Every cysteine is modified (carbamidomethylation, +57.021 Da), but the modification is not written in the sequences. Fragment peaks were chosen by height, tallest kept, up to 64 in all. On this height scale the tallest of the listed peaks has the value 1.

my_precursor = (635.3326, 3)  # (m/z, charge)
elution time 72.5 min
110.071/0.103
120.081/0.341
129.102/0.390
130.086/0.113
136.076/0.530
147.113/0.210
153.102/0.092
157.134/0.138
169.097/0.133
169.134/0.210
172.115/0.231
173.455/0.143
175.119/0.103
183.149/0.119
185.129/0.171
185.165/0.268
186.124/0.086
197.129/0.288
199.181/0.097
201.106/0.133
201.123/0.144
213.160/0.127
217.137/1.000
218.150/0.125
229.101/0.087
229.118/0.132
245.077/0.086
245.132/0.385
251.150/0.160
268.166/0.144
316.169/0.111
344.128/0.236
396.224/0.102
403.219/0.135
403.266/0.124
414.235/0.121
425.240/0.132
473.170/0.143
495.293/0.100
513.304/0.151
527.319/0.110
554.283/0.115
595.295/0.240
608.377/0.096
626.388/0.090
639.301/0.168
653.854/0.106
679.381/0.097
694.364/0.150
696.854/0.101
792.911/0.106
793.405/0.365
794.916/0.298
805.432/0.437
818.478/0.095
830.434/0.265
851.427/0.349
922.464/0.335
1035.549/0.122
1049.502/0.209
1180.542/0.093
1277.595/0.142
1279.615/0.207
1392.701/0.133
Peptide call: MIAPVIDELAGDFEGKAK (very strong)
PTMs: none | Molecular formula: C85H138N20O27S | Theoretical neutral mass: 1902.9761 Da | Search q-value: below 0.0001 | Species: Sulfurospirillum multivorans | Neutral mass: 1902.976 Da | Residues the ladder does not order: M1-I2, P4-V5, D7-E8, G11-D12, F13-E14, G15-K16
Assigned peaks: 120.081 -> Imm-F, 129.102 -> y1-H2O, 130.086 -> y1-NH3, 147.113 -> y1, 201.123 -> y2-NH3, 217.137 -> a2, 218.150 -> y2, 245.132 -> b2, 268.166 -> internal APV, 316.169 -> b3, 403.266 -> y4, 425.240 -> internal PVID, 554.283 -> internal PVIDE, 679.381 -> y6, 696.854 -> y13++, 794.916 -> y15++, 830.434 -> y16++, 851.427 -> y8, 922.464 -> y9, 1035.549 -> y10, 1279.615 -> y12, 1392.701 -> y13

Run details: Organisms in this study: Sulfurospirillum multivorans and Sulfurospirillum cavolei NBRC 109482. Proteomics of Sulfurospirillum multivorans and Sulfurospirillum cavolei to study fermentative hydrogen production. Cells were grown on pyruvate alone (fermentation) or pyruvate with fumarate as electron acceptor (respiration), and their proteomes were compared to identify the hydrogenase and enzymes involved in fermentation. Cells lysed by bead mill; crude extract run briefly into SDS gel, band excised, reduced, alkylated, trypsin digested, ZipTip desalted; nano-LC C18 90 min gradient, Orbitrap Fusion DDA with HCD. The sample: material: cells; extract: crude extract, short SDS gel cleanup. The peptides result from digestion with trypsin. Precursors were fragmented using HCD; instrument: Orbitrap Fusion.